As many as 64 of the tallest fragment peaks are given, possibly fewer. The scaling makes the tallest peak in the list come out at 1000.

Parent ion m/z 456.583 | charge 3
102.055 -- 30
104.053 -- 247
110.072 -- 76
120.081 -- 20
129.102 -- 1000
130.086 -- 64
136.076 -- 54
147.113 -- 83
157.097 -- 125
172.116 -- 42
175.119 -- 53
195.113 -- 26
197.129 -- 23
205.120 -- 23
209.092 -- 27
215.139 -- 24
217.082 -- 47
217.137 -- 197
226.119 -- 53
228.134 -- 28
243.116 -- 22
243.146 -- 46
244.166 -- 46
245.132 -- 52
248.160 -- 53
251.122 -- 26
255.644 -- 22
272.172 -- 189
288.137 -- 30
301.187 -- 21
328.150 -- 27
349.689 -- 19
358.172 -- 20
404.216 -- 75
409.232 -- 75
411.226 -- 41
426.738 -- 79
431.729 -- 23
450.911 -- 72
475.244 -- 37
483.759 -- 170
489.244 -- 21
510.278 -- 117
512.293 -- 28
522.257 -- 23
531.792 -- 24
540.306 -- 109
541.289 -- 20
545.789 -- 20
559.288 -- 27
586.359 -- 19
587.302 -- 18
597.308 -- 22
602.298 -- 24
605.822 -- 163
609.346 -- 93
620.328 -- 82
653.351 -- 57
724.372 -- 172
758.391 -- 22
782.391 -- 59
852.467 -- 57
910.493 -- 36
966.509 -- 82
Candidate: KSEIKEIEYTK, probability 90%
PTMs: none | Monoisotopic mass: 1366.7344 Da | Intensity explained: 37% | Backbone bonds with an ion: 8 of 10 | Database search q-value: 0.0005 | Organism: Homo sapiens | Observed mass: 1366.727 Da | Residues the ladder does not order: S2-E3, I7-E8
What each peak is:
immonium E: 102.055
y1-H2O: 129.102
y1-NH3: 130.086
immonium Y: 136.076
y1: 147.113
y2: 248.160
b3-NH3: 328.150
b6-NH3^2+: 349.689
y3: 411.226
precursor-NH3^3+: 450.911
y8^2+: 512.293
y4-H2O: 522.257
b5: 586.359
y10^2+: 620.328
y5: 653.351
y6: 782.391
y7: 910.493
Probable co-eluting peptide: GVMINKDVTHPR, 3+, precursor 456.25. Ions: b2 157.097, y1 175.119, y2 272.172, b3 288.137, y3 409.232, y4 510.278, y5 609.346, y6 724.372, b7 758.391, y7 852.467, y8 966.509

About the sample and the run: Organisms in this study: Homo sapiens and Mus musculus. Digestion enzyme: trypsin. The mass spectrometer used for acquisition was Q Exactive.